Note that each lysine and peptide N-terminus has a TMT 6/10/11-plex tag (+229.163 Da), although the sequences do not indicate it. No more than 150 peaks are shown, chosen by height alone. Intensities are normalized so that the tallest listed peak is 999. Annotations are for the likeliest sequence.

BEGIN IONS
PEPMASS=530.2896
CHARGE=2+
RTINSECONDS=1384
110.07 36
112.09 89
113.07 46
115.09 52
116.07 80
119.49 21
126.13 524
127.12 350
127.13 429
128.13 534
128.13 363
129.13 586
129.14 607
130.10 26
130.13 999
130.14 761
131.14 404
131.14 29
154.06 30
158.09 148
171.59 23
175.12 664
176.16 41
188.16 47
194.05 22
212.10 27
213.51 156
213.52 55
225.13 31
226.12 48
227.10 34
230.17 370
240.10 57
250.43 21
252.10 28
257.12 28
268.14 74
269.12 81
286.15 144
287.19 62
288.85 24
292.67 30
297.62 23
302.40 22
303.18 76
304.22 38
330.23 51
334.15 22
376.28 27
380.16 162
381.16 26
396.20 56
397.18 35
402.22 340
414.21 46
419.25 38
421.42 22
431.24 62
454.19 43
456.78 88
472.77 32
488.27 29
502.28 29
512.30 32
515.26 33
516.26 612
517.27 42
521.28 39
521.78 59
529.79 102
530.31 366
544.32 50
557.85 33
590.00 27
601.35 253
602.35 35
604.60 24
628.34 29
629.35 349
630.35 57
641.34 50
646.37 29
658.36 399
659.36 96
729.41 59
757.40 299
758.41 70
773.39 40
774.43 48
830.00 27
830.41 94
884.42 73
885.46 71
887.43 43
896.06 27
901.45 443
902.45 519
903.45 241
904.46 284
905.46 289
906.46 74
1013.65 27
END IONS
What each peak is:
m/z 175.12: y1
m/z 303.18: y2
m/z 431.24: y3
m/z 544.32: y4
m/z 658.36: y5
m/z 773.39: y6
m/z 287.19: b1
m/z 402.22: b2
m/z 516.26: b3
m/z 629.35: b4
m/z 757.40: b5
m/z 885.46: b6
m/z 158.09: y1-NH3
m/z 286.15: y2-NH3
m/z 414.21: y3-NH3
m/z 641.34: y5-NH3
m/z 488.27: a3
m/z 601.35: a4
m/z 729.41: a5
m/z 521.28: precursor-H2O++
m/z 521.78: precursor-NH3++
m/z 257.12: QQ internal
m/z 112.09: immonium R-NH3
m/z 230.17: cleaved tag
m/z 126.13: tag reporter
m/z 127.12: tag reporter
m/z 127.13: tag reporter
m/z 128.13: tag reporter
m/z 128.13: tag reporter
m/z 129.13: tag reporter
m/z 129.14: tag reporter
m/z 130.13: tag reporter
m/z 130.14: tag reporter
m/z 131.14: tag reporter
m/z 131.14: tag reporter
m/z 517.27: b3 iso1
m/z 602.35: a4 iso1
m/z 630.35: b4 iso1
m/z 659.36: y5 iso1
m/z 758.41: b5 iso1
Best match: GDNLQQR (almost certain)
Chemical formula: C40[13C]4H75N14[15N]O15
Precursor error: -2.4 ppm
Intensity explained: 69%
Cleavages seen: 6 of 6

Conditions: The biological source of the sample is Equus caballus. Sample details: strain: Warmblood; material: gluteus medius muscle; mixed groups: myofibrillar myopathy and control horses in one TMT10 set; extract: RIPA buffer protein extract, tryptic peptides. Enzyme used for proteolysis: trypsin. Acquired on Q Exactive HF.